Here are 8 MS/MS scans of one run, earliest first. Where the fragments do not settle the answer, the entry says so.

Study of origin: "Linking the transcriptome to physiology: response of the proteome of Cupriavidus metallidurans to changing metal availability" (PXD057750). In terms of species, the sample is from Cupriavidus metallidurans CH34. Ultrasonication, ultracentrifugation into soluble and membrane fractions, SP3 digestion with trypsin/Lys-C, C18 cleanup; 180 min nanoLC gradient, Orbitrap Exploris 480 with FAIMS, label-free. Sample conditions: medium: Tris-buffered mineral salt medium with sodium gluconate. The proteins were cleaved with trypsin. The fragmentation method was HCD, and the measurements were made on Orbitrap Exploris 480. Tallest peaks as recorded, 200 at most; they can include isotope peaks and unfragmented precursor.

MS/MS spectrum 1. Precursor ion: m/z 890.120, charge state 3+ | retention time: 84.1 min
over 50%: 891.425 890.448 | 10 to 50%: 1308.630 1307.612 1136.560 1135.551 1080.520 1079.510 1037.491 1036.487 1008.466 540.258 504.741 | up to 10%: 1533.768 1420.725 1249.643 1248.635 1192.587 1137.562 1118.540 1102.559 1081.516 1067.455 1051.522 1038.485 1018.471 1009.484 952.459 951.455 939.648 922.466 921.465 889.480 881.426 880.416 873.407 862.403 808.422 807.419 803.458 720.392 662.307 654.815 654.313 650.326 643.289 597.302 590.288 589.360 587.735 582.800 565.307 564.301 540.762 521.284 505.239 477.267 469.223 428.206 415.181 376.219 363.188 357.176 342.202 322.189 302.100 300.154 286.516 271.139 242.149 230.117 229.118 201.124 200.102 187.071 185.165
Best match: AAVAHAETEAGAIDILVN(deam)NSGVSTTQK
Estimated confidence: 95%
Other contenders: AAVAHAETEAGAIDILVNN(deam)SGVSTTQK, probability 5%
Localization is not certain.
Matched intensity: 58% | Neutral mass: 2667.338 Da | Order not fixed by the main ion series: A1-V3, A4-A6, T8-E9, G21-V22, T25-K27
Ion assignments (first sequence):
| m/z | ion |
|---|---|
| 200.102 | AGA internal |
| 201.124 | ID-CO internal |
| 229.118 | ID internal |
| 242.149 | b3 |
| 300.154 | AID internal |
| 342.202 | IDI internal |
| 357.176 | GAID internal |
| 376.219 | y3 |
| 477.267 | y4 |
| 504.741 | b11^2 |
| 505.239 | b11^2+i |
| 521.284 | b6 |
| 540.258 | b12^2 |
| 540.762 | b12^2+i |
| 564.301 | y5 |
| 565.307 | y5+i |
| 650.326 | b7 |
| 654.313 | b14^2 |
| 654.815 | b14^2+i |
| 720.392 | y7 |
| 807.419 | y8 |
| 808.422 | y8+i |
| 862.403 | b9-H2O |
| 880.416 | b9 |
| 881.426 | b9+i |
| 921.465 | y9 |
| 922.466 | y9+i |
| 951.455 | b10 |
| 952.459 | b10+i |
| 1008.466 | b11 |
| 1018.471 | y10-H2O |
| 1036.487 | y10 |
| 1037.491 | y10+i |
| 1051.522 | a12 |
| 1079.510 | b12 |
| 1080.520 | b12+i |
| 1081.516 | b12+2i |
| 1118.540 | y11-NH3 |
| 1135.551 | y11 |
| 1136.560 | y11+i |
| 1137.562 | y11+2i |
| 1192.587 | b13 |
| 1248.635 | y12 |
| 1249.643 | y12+i |
| 1307.612 | b14 |
| 1420.725 | b15 |
| 1533.768 | b16 |

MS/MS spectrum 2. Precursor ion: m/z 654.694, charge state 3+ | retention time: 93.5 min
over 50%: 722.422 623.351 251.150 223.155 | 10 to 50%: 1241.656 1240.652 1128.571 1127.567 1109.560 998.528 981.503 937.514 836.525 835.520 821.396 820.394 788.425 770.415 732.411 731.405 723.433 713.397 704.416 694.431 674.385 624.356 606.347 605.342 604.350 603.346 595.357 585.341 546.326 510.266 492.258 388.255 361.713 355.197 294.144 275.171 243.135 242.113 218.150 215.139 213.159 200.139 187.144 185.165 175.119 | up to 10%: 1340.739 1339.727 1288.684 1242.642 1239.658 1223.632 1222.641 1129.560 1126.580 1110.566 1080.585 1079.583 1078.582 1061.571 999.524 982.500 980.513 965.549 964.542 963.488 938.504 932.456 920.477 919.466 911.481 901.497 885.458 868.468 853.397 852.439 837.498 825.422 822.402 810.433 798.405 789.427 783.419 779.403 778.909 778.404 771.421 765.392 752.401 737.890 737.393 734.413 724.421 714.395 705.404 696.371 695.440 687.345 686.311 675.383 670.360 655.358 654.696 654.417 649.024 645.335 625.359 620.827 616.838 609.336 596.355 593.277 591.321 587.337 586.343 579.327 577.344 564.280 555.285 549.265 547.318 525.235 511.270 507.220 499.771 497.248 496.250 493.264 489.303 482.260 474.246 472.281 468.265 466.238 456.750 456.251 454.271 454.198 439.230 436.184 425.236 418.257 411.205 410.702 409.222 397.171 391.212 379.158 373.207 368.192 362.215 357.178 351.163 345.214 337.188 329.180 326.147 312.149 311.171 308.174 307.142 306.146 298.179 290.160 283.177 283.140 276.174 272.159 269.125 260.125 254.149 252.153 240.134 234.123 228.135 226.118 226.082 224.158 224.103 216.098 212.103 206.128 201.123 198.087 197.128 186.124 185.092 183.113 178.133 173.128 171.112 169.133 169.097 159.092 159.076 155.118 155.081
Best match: HLGTTIVIEN(-nh3)LGGAGGTIGAK
Estimated confidence: 65%
Neutral mass: 1961.060 Da
Ion assignments:
| m/z | ion |
|---|---|
| 159.076 | GT internal |
| 171.112 | LG internal |
| 185.165 | IV-CO internal |
| 187.144 | TI-CO internal |
| 197.128 | TI-H2O internal |
| 198.087 | GGT-H2O internal |
| 200.139 | y2-H2O |
| 201.123 | y2-NH3 |
| 213.159 | IV internal |
| 215.139 | TI internal |
| 216.098 | GGT internal |
| 218.150 | y2 |
| 223.155 | a2 |
| 224.158 | a2+i |
| 228.135 | LGG internal |
| 242.113 | GTT-H2O internal |
| 243.135 | IE internal |
| 251.150 | b2 |
| 252.153 | b2+i |
| 254.149 | LGT-H2O internal |
| 260.125 | GTT internal |
| 272.159 | LGT internal |
| 275.171 | y3 |
| 276.174 | y3+i |
| 290.160 | b3-H2O |
| 308.174 | b3 |
| 329.180 | y8-NH3^2 |
| 361.713 | b7^2 |
| 362.215 | b7^2+i |
| 373.207 | LGTT internal |
| 388.255 | y4 |
| 391.212 | b4-H2O |
| 397.171 | EN(-nh3)LG internal |
| 409.222 | b4 |
| 418.257 | b8^2 |
| 472.281 | y5-NH3 |
| 489.303 | y5 |
| 492.258 | b5-H2O |
| 493.264 | b5-H2O+i |
| 499.771 | y12^2 |
| 510.266 | b5 |
| 511.270 | b5+i |
| 546.326 | y6 |
| 555.285 | y13-H2O^2 |
| 585.341 | y7-H2O |
| 586.343 | y7-H2O+i |
| 595.357 | a6 |
| 596.355 | a6+i |
| 603.346 | y7 |
| 604.350 | y7+i |
| 605.342 | b6-H2O |
| 606.347 | b6-H2O+i |
| 620.827 | y14^2 |
| 623.351 | b6 |
| 624.356 | b6+i |
| 625.359 | b6+2i |
| 649.024 | precursor-NH3^3 |
| 654.696 | precursor^3 |
| 670.360 | y15^2 |
| 674.385 | y8 |
| 675.383 | y8+i |
| 704.416 | b7-H2O |
| 713.397 | y9-H2O |
| 714.395 | y9-H2O+i |
| 722.422 | b7 |
| 731.405 | y9 |
| 732.411 | y9+i |
| 737.393 | b16^2 |
| 737.890 | b16^2+i |
| 770.415 | y10-H2O |
| 771.421 | y10-H2O+i |
| 778.909 | b17-H2O^2 |
| 788.425 | y10 |
| 789.427 | y10+i |
| 964.542 | b9 |
| 965.549 | b9+i |
| 980.513 | y12-H2O |
| 981.503 | y12-NH3 |
| 982.500 | y12-NH3+i |
| 998.528 | y12 |
| 999.524 | y12+i |
| 1061.571 | b10 |
| 1109.560 | y13-H2O |
| 1110.566 | y13-H2O+i |
| 1127.567 | y13 |
| 1128.571 | y13+i |
| 1222.641 | y14-H2O |
| 1240.652 | y14 |
| 1241.656 | y14+i |
| 1288.684 | b13 |
| 1339.727 | y15 |
| 1340.739 | y15+i |

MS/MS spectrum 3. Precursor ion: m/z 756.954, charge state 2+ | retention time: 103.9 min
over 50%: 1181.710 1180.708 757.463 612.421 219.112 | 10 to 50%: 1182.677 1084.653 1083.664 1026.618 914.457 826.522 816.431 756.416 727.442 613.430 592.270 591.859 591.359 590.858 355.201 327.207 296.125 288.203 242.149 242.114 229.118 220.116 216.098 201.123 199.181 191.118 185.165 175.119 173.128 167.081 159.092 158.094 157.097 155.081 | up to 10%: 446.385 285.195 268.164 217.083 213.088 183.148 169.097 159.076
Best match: AFLPGSLVDVRPIK at M+1
Estimated confidence: 99%
Matched intensity: 54% | Neutral mass: 1511.893 Da (M+1 peak) | Order not fixed by the main ion series: A1-F2, S6-L7, V10-K14
Ion assignments:
| m/z | ion |
|---|---|
| 155.081 | PG internal |
| 173.128 | SL-CO internal |
| 191.118 | a2 |
| 201.123 | SL internal |
| 219.112 | b2 |
| 220.116 | b2+i |
| 242.114 | PGS internal |
| 268.164 | LPG internal |
| 355.201 | LPGS internal |
| 590.858 | y11^2 |
| 591.359 | y11^2+i |
| 591.859 | y11^2+2i |
| 612.421 | y5 |
| 613.430 | y5+i |
| 727.442 | y6 |
| 826.522 | y7 |
| 1026.618 | y9 |
| 1083.664 | y10 |
| 1180.708 | y11 |
| 1181.710 | y11+i |

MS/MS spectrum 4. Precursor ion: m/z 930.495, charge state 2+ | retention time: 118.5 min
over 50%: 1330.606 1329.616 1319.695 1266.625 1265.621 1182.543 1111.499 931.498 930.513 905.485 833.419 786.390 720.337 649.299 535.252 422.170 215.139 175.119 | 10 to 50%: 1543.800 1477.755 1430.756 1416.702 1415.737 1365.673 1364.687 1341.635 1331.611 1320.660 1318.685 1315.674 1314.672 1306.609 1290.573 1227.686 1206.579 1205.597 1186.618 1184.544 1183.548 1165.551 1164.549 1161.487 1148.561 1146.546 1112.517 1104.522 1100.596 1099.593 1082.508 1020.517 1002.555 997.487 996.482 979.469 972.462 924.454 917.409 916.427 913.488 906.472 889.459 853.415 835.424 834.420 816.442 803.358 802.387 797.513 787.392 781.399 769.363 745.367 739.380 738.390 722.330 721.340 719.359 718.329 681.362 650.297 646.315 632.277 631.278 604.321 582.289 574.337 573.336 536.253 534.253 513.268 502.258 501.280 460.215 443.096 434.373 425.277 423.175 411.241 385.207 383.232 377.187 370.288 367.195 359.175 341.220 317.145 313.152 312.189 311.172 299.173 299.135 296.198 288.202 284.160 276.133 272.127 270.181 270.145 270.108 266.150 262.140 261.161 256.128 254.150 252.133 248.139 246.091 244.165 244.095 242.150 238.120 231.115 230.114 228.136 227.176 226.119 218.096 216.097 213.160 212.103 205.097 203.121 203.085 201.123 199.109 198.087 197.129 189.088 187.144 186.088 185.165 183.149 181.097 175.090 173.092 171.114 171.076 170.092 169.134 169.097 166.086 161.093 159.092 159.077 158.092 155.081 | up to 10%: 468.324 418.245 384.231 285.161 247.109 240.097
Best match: APTLLVTGSN(deam)GQVGFELR
Estimated confidence: 85%
Matched intensity: 14% | Neutral mass: 1858.975 Da | Order not fixed by the main ion series: A1-P2, G8-S9, G11-E16
Ion assignments:
| m/z | ion |
|---|---|
| 158.092 | y1-NH3 |
| 169.097 | b2 |
| 175.119 | y1 |
| 242.150 | a3 |
| 252.133 | b3-H2O |
| 270.145 | b3 |
| 288.202 | y2 |
| 383.232 | b4 |
| 384.231 | b4+i |
| 604.321 | y5-NH3 |
| 739.380 | y14^2 |
| 905.485 | y8 |
| 1020.517 | y9 |
| 1146.546 | y11-H2O |
| 1164.549 | y11 |
| 1165.551 | y11+i |
| 1265.621 | y12 |
| 1266.625 | y12+i |
| 1364.687 | y13 |
| 1477.755 | y14 |

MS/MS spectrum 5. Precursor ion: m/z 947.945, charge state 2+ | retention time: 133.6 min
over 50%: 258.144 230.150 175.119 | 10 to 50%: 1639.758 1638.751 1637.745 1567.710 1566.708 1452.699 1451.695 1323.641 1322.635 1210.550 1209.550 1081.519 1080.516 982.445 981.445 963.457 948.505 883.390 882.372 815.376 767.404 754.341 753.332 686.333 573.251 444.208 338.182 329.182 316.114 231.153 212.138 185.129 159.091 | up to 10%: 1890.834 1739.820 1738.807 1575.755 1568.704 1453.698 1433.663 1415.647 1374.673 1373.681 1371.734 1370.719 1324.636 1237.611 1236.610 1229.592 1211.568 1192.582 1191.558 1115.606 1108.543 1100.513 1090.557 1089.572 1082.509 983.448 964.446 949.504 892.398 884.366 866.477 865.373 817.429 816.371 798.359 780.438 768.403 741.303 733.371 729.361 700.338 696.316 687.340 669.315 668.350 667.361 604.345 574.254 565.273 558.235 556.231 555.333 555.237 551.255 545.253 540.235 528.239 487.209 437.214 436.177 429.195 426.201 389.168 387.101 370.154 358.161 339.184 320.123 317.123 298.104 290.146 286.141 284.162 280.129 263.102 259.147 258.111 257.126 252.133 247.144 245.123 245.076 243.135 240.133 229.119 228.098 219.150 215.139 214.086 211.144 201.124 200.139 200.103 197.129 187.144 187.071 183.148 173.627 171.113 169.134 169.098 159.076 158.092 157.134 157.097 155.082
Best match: (cam)-SLADELEVVEGMQFDR
Estimated confidence: 45%
Neutral mass: 1893.875 Da
Ion assignments:
| m/z | ion |
|---|---|
| 157.134 | LA-CO internal |
| 158.092 | y1-NH3 |
| 159.076 | AD-CO internal |
| 175.119 | y1 |
| 185.129 | LA internal |
| 187.071 | AD internal |
| 201.124 | EV-CO internal |
| 215.139 | EL-CO internal |
| 229.119 | EV internal |
| 230.150 | a2 |
| 231.153 | a2+i |
| 240.133 | b2-H2O |
| 243.135 | EL internal |
| 245.076 | DE internal |
| 258.144 | b2 |
| 259.147 | b2+i |
| 263.102 | FD internal |
| 286.141 | VEG internal |
| 290.146 | y2 |
| 298.104 | ADE-H2O internal |
| 316.114 | ADE internal |
| 329.182 | b3 |
| 358.161 | DEL internal |
| 426.201 | b4-H2O |
| 429.195 | LADE internal |
| 437.214 | y3 |
| 444.208 | b4 |
| 545.253 | a5 |
| 555.237 | b5-H2O |
| 565.273 | y4 |
| 573.251 | b5 |
| 574.254 | b5+i |
| 686.333 | b6 |
| 687.340 | b6+i |
| 696.316 | y5 |
| 753.332 | y6 |
| 754.341 | y6+i |
| 815.376 | b7 |
| 882.372 | y7 |
| 981.445 | y8 |
| 982.445 | y8+i |
| 983.448 | y8+2i |
| 1080.516 | y9 |
| 1081.519 | y9+i |
| 1209.550 | y10 |
| 1210.550 | y10+i |
| 1322.635 | y11 |
| 1323.641 | y11+i |
| 1324.636 | y11+2i |
| 1433.663 | y12-H2O |
| 1451.695 | y12 |
| 1452.699 | y12+i |
| 1453.698 | y12+2i |
| 1566.708 | y13 |
| 1567.710 | y13+i |
| 1568.704 | y13+2i |
| 1637.745 | y14 |
| 1638.751 | y14+i |
| 1639.758 | y14+2i |

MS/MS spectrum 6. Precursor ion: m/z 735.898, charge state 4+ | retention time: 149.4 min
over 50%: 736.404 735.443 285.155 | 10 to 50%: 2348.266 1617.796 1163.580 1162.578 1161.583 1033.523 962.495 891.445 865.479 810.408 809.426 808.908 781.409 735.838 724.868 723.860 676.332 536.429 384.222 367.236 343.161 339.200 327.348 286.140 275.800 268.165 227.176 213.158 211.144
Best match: GNLVAVITN(deam)GTAVLGLGDIGAAASKPVM(ox)EGK
Estimated confidence: 90%
Matched intensity: 45% | Neutral mass: 2939.563 Da | Order not fixed by the main ion series: G1-L3, A5-L14, G15-L16, G17-I19, G20-A21, S24-K25, P26-K31
Ion assignments:
| m/z | ion |
|---|---|
| 213.158 | LV internal |
| 285.155 | b3 |
| 286.140 | LGD internal |
| 343.161 | GLGD internal |
| 384.222 | b4 |
| 676.332 | y6 |
| 723.860 | y15^2 |
| 808.908 | y17^2 |
| 865.479 | b9-H2O |
| 891.445 | y8 |
| 962.495 | y9 |
| 1033.523 | y10 |
| 1161.583 | y12 |
| 1162.578 | y12+i |
| 1163.580 | y12+2i |

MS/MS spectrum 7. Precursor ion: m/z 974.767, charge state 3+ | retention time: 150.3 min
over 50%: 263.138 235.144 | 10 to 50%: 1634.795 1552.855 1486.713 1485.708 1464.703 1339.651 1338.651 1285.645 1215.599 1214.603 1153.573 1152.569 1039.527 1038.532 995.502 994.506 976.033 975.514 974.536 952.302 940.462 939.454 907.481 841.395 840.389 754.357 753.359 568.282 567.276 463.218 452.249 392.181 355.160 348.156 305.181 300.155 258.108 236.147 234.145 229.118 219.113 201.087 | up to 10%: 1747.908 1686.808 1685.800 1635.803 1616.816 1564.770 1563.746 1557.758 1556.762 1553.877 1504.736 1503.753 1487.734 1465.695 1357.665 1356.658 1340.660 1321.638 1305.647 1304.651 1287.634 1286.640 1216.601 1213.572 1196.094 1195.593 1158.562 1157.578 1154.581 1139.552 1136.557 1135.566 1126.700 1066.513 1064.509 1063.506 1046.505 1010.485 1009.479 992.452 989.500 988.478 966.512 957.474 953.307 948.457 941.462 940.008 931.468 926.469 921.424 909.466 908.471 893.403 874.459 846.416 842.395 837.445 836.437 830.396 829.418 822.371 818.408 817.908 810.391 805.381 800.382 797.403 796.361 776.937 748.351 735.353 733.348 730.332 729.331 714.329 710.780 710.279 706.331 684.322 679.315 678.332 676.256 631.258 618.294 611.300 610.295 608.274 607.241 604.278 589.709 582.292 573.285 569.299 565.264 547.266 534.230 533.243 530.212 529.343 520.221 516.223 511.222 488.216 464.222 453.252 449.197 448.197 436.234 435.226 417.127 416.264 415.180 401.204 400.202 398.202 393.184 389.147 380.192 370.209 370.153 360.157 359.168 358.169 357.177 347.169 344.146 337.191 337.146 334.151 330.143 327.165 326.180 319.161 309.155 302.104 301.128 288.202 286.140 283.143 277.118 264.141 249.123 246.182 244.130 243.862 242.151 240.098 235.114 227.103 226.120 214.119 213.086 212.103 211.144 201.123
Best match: EM(ox)GGSGN(deam)GMNPEQLFAAGYSAC(cam)FLGAIR
Estimated confidence: 70%
Other contenders: EM(ox)GGSGNGMN(deam)PEQLFAAGYSAC(cam)FLGAIR, probability 15%
Neutral mass: 2921.279 Da
Ion assignments (first sequence):
| m/z | ion |
|---|---|
| 213.086 | b2-CH4SO |
| 288.202 | y2 |
| 416.264 | y4 |
| 529.343 | y5 |
| 836.437 | y7 |
| 837.445 | y7+i |
| 907.481 | y8 |
| 952.302 | b10 |
| 953.307 | b10+i |
| 994.506 | y9 |
| 995.502 | y9+i |
| 1139.552 | y10-H2O |
| 1157.578 | y10 |
| 1214.603 | y11 |
| 1215.599 | y11+i |
| 1216.601 | y11+2i |
| 1285.645 | y12 |
| 1286.640 | y12+i |
| 1287.634 | y12+2i |
| 1338.651 | y13-H2O |
| 1339.651 | y13-H2O+i |
| 1340.660 | y13-H2O+2i |
| 1356.658 | y13 |
| 1357.665 | y13+i |
| 1485.708 | y14-H2O |
| 1486.713 | y14-NH3 |
| 1503.753 | y14 |
| 1616.816 | y15 |

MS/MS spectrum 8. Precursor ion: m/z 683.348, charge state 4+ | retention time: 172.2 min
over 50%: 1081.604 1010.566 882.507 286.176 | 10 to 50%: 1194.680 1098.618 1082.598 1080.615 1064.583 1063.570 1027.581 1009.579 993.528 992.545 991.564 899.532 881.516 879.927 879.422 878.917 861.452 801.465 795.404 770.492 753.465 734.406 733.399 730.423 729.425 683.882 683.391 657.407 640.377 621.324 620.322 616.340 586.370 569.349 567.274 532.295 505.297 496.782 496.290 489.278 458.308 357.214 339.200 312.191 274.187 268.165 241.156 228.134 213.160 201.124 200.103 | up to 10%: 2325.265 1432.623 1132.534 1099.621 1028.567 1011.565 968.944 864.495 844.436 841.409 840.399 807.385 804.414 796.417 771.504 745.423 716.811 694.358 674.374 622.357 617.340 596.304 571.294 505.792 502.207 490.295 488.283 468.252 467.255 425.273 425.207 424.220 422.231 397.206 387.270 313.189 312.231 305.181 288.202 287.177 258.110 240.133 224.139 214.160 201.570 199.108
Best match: KVETYLKDYDTN(deam)GLDIQIMSQVR
Estimated confidence: 90%
Matched intensity: 17% | Neutral mass: 2729.363 Da | Order not fixed by the main ion series: K1-E3, T4-D15, S20-Q21, V22-R23
Ion assignments:
| m/z | ion |
|---|---|
| 274.187 | y2 |
| 339.200 | b3-H2O |
| 357.214 | b3 |
| 422.231 | y7-H2O^2 |
| 489.278 | y4 |
| 620.322 | y5 |
| 621.324 | y5+i |
| 733.399 | y6 |
| 734.406 | y6+i |
| 844.436 | y7-NH3 |
| 861.452 | y7 |
| 878.917 | b15^2 |
| 879.422 | b15^2+i |
| 879.927 | b15^2+2i |